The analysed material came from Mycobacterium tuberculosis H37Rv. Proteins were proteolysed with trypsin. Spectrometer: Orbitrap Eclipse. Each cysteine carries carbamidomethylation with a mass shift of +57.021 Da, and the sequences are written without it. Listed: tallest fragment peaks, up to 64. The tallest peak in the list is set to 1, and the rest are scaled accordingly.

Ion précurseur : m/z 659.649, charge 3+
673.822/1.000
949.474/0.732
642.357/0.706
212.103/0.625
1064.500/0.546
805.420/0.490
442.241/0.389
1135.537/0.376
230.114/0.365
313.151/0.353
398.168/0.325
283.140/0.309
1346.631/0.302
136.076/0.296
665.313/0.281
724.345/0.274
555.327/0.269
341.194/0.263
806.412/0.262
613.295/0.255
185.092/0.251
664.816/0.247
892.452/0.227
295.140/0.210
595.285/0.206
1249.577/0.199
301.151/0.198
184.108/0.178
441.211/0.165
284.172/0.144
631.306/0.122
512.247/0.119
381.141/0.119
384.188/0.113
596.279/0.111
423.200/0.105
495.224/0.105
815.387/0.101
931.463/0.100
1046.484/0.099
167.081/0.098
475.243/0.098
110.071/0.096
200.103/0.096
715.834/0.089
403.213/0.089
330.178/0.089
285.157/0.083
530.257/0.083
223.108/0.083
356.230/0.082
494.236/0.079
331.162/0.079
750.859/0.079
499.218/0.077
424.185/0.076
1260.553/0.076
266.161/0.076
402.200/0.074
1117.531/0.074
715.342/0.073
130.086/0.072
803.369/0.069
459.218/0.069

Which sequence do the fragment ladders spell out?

The neutral mass of the precursor (m/z 659.649, 3+) is 1975.925 Da.

y series from the C-terminal end, starting value H2O + H+ (19.018):
y2 284.172: +265.154 = perhaps H + K (order unknown)
y3 341.194: +57.022 = G
y4 442.241: +101.047 = T
y5 555.327: +113.086 = L/I
y6 642.357: +87.030 = S
y7 805.420: +163.063 = Y
y8 892.452: +87.032 = S
y9 949.474: +57.022 = G
y10 1064.500: +115.026 = D
y11 1135.537: +71.037 = A
y12 1249.577: +114.040 = N
y13 1346.631: +97.054 = P
Mass difference, last y ion to MH+: 630.30 = a stretch of undetermined residues

The b ions, taken from the N-terminus, build up from a proton (1.007):
b(n) 230.114: +229.107 = perhaps Q + T (order unknown)
b(n) 331.162: +101.048 = T
b(n) 459.218: +128.056 = Q
b(n) 530.257: +71.039 = A
b(n) 631.306: +101.049 = T

What the steps support is <gap 229.107>TQATPNADGSYSLTG<gap 265.154>; they leave the rest open. L stands for leucine or isoleucine, which have the same mass.

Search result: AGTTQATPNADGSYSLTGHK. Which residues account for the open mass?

AGT weighs 229.106, for the gap of 229.107.
HK weighs 265.154, for the gap of 265.154.
Whole peptide: calculated 1975.924 Da, measured 1975.925.

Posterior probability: 99%
Peak annotations:
mz,ion
284.17,y2
341.19,y3
442.24,y4
555.33,y5
642.36,y6
805.42,y7
403.21,y7++
892.45,y8
949.47,y9
475.24,y9++
1064.50,y10
1135.54,y11
1249.58,y12
1346.63,y13
673.82,y13++
724.35,y14++
230.11,b3
331.16,b4
459.22,b5
530.26,b6
631.31,b7
130.09,y1-NH3
266.16,y2-H2O
931.46,y9-H2O
1046.48,y10-H2O
1117.53,y11-H2O
664.82,y13-H2O++
665.31,y13-NH3++
715.34,y14-H2O++
715.83,y14-NH3++
750.86,y15-H2O++
815.39,y16-NH3++
212.10,b3-H2O
313.15,b4-H2O
441.21,b5-H2O
512.25,b6-H2O
613.30,b7-H2O
200.10,int(QA)
283.14,int(PNA)
301.15,int(TQA)
384.19,int(ATPN)
398.17,int(PNAD)
402.20,int(TTQA)
110.07,immonium H
136.08,immonium Y